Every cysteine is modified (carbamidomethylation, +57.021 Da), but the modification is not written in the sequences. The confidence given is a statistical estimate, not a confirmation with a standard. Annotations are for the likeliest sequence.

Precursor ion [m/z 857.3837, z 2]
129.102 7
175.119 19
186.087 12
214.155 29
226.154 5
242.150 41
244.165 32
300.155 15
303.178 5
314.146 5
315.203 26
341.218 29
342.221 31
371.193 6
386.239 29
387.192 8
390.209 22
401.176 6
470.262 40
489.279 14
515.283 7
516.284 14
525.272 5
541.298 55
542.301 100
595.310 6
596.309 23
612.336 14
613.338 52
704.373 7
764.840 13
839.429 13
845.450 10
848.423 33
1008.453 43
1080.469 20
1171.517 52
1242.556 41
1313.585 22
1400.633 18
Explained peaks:
ion	m/z
y1	175.12
y2	303.18
y3	390.21
y4	489.28
y6	704.37
y8	848.42
y9	1008.45
y10	1171.52
y11	1242.56
y12	1313.59
y13	1400.63
y14^2	764.84
b2	186.09
b3	314.15
b4	401.18
Possible sequences:
#1 ANQSAAYCGSSQVSQR [almost certain]
PTMs: only the fixed ones; Monoisotopic mass: 1712.7536 Da; Share of listed intensity explained: 34%; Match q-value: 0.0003; Precursor neutral mass: 1712.753 Da; Order not shown by the fragments: A1-N2, G9-S10, S11-Q12

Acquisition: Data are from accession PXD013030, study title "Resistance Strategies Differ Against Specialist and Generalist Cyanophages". Conditions of this sample: organism: Synechococcus; treatment: cyanophage infection. The digestion used trypsin. For these measurements the instrument was Q Exactive and fragmentation was done by HCD.